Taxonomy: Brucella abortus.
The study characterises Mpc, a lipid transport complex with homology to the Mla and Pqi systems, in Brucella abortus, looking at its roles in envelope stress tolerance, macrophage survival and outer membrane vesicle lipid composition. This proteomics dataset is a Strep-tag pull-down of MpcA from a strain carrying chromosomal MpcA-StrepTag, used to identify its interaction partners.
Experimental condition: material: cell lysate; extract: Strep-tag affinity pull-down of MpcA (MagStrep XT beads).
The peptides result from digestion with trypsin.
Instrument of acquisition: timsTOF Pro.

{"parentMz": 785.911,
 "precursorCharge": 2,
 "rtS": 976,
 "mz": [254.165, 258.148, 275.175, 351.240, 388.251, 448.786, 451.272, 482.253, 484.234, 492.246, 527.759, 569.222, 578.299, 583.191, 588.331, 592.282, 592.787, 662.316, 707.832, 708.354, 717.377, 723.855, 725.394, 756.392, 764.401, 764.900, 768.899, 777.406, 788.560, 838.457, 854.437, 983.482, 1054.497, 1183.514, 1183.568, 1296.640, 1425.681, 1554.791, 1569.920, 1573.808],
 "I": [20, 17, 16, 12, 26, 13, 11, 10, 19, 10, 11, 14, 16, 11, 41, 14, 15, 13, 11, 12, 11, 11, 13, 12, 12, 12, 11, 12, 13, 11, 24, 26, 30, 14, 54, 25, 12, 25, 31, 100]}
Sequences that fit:
#1 RPLTQEEEAEIQK: high, 99%
Modified residues: none; Elemental formula: C66H111N19O25; Monoisotopic mass: 1569.7999 Da; Bonds covered: 7 of 12; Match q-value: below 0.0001; Source protein: BrnA antitoxin family protein (BruAb1_0980, Q57DF1); Location: 9-21; Species: Brucella abortus
Peak identities:
254.165,b2
258.148,y2-NH3
275.175,y2
388.251,y3
451.272,b4-NH3
492.246,b8^2
527.759,b9^2
588.331,y5
592.282,b10^2
592.787,b10^2 M+1
708.354,b6-NH3
717.377,y6
725.394,b6
777.406,p-NH3^2
854.437,b7
983.482,b8
1054.497,b9
1183.568,b10
1296.640,b11